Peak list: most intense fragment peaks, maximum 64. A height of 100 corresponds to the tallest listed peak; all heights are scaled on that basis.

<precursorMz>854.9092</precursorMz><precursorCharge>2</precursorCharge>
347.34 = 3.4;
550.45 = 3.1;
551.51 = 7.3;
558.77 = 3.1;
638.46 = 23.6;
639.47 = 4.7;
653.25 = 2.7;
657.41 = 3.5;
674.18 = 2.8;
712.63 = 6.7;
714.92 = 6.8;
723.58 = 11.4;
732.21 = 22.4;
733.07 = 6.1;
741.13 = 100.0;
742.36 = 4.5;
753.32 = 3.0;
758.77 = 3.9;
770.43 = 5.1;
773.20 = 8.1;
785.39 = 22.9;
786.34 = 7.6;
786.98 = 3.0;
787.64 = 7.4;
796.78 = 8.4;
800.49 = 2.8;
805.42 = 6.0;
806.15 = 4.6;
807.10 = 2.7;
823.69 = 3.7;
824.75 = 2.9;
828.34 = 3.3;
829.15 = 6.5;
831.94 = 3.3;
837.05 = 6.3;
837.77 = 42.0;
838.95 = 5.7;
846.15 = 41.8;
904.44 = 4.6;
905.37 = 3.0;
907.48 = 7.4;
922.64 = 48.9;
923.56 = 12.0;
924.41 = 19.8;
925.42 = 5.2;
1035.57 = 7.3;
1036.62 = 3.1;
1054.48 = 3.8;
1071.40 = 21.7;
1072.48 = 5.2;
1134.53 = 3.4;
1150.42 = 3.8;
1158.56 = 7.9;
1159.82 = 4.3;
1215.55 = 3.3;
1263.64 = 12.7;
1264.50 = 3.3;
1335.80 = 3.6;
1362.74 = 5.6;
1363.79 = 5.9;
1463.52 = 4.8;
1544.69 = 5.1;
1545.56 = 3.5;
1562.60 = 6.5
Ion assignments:
y3 347.34
y5 551.51
y6 638.46
y7 785.39
y8 922.64
y9 1035.57
y11 1263.64
y13(2+) 741.13
y14(2+) 805.42
b6 674.18
b8 924.41
b9 1071.40
b10 1158.56
b11 1215.55
b12 1362.74
b14 1562.60
y8-H2O 904.44
b6-NH3 657.41
b7-NH3 770.43
b8-NH3 907.48
b9-NH3 1054.48
b13-H2O(2+) 723.58
b14-H2O 1544.69
b13(2+) or y13-H2O(2+) 732.21
y14-H2O(2+) or y14-NH3(2+) 796.78
parent-H2O(2+) 846.15
y6 13C 639.47
y7 13C 786.34
y8 13C 923.56
b8 13C 925.42
y9 13C 1036.62
b9 13C 1072.48
y11 13C 1264.50
b12 13C 1363.79
Candidates, best first:
- VEGC[+57.0215]NNIHFSGFTVK (prob. 99%)
Chemical formula: C75H113N21O23S
Monoisotopic mass: 1707.8039 Da
Precursor mass error: -0.0 ppm
Explained intensity: 73%
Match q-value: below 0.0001
Residues the ladder does not order: G3-C4, T13-V14

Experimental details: This one is from Verticillium longisporum. Experimental condition: strain: Vl43; material: culture supernatant (exoproteome); medium: simulated xylem medium; time: 4 days in test medium after 4 days pre-culture. Proteolytic enzyme: trypsin. The instrument in this experiment was LTQ Orbitrap Velos; ions were fragmented by CID. MS2 resolution: low (0.5 m/z tolerance).